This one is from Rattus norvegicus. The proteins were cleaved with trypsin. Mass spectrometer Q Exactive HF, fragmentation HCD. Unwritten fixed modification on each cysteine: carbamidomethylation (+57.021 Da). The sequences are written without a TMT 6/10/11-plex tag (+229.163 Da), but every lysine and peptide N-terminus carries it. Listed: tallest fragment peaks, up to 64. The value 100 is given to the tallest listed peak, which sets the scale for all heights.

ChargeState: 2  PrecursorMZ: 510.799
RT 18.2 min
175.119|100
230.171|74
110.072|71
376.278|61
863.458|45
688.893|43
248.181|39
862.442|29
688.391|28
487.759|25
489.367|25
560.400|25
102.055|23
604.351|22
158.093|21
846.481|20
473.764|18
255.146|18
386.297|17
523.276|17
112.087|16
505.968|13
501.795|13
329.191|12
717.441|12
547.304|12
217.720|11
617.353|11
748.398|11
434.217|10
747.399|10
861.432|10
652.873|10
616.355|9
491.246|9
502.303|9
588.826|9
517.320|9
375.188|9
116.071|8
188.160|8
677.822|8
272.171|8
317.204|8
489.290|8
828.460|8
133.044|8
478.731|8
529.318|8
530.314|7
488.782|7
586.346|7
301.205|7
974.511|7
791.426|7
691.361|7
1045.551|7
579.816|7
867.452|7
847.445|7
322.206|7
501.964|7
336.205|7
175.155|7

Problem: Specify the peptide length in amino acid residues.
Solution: Its length is 7 residues.

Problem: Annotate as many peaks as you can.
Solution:
y1	175.119
b1	317.204
b3	517.320
b4	604.351
b5	717.441
b6	846.481
y1-NH3	158.093
b4-H2O	586.346
prec-H2O 2+	501.795
immonium E	102.055
immonium R-NH3	112.087
tag ion	230.171

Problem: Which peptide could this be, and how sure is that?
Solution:
1. STVSLER - fairly high

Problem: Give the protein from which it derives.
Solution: Prostaglandin F2 receptor negative regulator (Ptgfrn, Q62786), residues 764 to 770.

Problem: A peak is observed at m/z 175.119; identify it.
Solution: The peak at m/z 175.119 is the ion y1, which here means the last residue (R), charge 1+.

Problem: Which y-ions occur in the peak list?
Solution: y1.

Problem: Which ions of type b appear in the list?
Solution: b1, b3, b4, b5 and b6.